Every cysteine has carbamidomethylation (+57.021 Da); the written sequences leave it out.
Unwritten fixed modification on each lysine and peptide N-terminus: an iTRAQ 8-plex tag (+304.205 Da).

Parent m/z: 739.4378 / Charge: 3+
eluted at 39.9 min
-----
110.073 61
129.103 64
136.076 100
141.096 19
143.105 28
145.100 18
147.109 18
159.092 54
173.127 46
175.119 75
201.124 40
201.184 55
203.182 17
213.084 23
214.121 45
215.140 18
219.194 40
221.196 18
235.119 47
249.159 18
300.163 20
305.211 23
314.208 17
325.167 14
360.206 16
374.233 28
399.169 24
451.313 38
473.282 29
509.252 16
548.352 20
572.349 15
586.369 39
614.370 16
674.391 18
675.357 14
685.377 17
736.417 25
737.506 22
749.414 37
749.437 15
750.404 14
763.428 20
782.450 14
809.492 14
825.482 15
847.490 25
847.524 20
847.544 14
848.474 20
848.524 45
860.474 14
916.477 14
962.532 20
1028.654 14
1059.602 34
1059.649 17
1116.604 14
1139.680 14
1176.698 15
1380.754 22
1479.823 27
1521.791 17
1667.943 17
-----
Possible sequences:
1) KVGYTPDWIFLLR (99%)
Formula: C93[13C]14H166N24[15N]2O24
Theoretical neutral mass: 2215.2979 Da
Error: -2.8 ppm
Matched intensity: 26%
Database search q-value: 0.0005
Peak labels:
- Y immonium, 136.076
- y(1), 175.119
- W immonium, 159.092
- y(8), 1059.602
- y(12), 1479.823
- int PDW, 399.169
- whole tag, 305.211
- b(1), 737.506
- y(11), 1380.754
- y(6), 847.524
- y(4), 548.352
- y(7), 962.532

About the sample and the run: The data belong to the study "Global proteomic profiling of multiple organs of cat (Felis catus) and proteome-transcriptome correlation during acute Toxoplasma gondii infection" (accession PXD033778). The sample originates from Felis catus. Experimental condition: time: 7 days post-infection. For digestion, trypsin was used. The measurements were made on TripleTOF 5600.